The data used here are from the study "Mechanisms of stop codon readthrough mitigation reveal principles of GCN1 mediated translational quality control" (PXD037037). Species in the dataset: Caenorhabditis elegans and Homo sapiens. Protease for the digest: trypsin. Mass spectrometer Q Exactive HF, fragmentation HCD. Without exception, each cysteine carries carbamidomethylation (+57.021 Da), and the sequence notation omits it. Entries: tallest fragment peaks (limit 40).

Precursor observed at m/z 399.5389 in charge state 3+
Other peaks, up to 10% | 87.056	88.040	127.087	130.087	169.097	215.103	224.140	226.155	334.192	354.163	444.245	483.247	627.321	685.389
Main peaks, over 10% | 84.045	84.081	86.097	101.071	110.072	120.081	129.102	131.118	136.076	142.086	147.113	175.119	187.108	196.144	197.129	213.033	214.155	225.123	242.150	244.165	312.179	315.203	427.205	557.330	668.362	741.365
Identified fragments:
  175.119 y1
  312.179 y2
  427.205 y3
  627.321 y5
  741.365 y6
  215.103 b2
  483.247 y8-NH3++
  88.040 a1
  187.108 a2
  214.155 int. QL-CO
  242.150 int. QL
  84.045 Q-NH3 immonium
  86.097 L/I immonium
  87.056 N immonium
  101.071 Q immonium
  110.072 H immonium
Candidate peptides: {"DVQLNSLDHR": 0.99}
PTMs: none; Calculated monoisotopic mass: 1195.5945 Da; Mass error: +0.3 ppm; Matched intensity: 55%; Backbone bonds with an ion: 6 of 9; Order taken from the database: D1-V2, Q3-L4, S6-L7